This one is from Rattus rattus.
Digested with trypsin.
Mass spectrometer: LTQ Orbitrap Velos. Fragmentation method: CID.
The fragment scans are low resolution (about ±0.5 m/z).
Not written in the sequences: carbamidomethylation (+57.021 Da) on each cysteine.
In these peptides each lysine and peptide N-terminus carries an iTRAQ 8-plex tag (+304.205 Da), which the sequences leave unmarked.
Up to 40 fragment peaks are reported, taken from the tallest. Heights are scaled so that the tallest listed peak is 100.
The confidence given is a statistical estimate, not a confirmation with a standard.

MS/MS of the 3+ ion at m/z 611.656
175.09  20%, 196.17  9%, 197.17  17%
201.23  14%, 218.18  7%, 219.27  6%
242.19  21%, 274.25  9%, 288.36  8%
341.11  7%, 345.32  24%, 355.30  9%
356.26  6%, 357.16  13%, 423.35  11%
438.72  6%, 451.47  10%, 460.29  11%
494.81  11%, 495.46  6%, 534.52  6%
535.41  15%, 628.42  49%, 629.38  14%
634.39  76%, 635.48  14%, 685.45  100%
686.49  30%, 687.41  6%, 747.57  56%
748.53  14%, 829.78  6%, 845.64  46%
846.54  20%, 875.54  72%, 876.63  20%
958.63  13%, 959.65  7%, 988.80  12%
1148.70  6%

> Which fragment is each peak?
{"175.09": "y1", "288.36": "y2", "345.32": "y3", "423.35": "y8++", "460.29": "y4", "535.41": "b2", "628.42": "y6", "629.38": "y6 isotope", "634.39": "b3", "635.48": "b3 isotope", "685.45": "y7", "686.49": "y7 isotope", "747.57": "b4", "748.53": "b4 isotope", "845.64": "y8", "846.54": "y8 isotope", "875.54": "b5", "876.63": "b5 isotope", "958.63": "y9", "959.65": "y9 isotope", "1148.70": "b7"}

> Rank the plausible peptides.
DDVIQICGPADGIR
ID confidence: 99%
Not ruled out: nothing close

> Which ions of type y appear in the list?
y1, y2, y3, y4, y6, y7, y8 and y9.

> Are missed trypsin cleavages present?
Count: 0.

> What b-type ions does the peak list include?
b2, b3, b4, b5 and b7.